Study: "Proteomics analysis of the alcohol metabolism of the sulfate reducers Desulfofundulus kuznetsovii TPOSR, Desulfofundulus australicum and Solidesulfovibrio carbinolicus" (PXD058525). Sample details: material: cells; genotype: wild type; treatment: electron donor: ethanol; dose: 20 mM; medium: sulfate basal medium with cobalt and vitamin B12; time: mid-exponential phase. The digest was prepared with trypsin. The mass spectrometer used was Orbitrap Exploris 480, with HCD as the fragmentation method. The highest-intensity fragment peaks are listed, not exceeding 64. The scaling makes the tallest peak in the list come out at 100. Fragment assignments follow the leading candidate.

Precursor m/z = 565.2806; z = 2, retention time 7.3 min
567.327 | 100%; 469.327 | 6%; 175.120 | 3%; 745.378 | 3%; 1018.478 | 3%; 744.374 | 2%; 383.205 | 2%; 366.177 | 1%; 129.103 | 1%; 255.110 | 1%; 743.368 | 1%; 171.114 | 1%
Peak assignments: [(129.103, "y1-H2O"), (171.114, "b2"), (743.368, "y7")]
First choice: IGSEPDNGVNK [60%]
Measured neutral mass: 1128.547 Da